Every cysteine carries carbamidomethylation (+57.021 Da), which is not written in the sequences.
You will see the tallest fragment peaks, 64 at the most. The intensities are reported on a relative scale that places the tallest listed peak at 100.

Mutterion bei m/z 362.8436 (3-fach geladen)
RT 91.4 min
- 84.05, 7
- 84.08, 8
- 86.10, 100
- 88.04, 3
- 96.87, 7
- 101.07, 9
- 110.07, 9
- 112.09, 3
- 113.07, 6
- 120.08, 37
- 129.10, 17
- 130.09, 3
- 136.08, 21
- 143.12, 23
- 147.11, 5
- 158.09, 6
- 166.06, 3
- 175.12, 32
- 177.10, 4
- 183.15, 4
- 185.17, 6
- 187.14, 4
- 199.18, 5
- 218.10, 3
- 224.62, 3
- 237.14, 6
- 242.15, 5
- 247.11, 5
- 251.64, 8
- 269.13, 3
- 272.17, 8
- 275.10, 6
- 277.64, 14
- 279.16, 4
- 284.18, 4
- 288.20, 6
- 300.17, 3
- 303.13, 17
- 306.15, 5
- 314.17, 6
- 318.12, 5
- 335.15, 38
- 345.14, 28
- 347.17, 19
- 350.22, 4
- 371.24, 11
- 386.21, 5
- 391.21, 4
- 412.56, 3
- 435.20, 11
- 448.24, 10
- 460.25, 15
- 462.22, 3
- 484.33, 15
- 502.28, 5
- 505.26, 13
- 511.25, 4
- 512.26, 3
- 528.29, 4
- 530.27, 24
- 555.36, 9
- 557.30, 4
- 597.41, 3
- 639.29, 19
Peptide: YRDFGLCR (confidence 99%)
Modified residues: only the fixed ones | Monoisotopic mass: 1085.5076 Da | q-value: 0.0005 | Cleavage: one end was not made by the enzyme | Order taken from the database: R2-D3
Ion assignments: y1 at 175.12, y2 at 335.15, y3 at 448.24, y3++ at 224.62, y4 at 505.26, y7++ at 462.22, b3 at 435.20, b3++ at 218.10, b5 at 639.29, y1-NH3 at 158.09, y2-NH3 at 318.12, Imm-L/I at 86.10, Imm-D at 88.04, Imm-R-NH3 at 112.09, Imm-F at 120.08, Imm-Y at 136.08

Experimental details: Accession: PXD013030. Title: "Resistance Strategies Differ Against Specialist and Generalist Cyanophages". Protein digestion was performed with trypsin. Acquired on Q Exactive with HCD.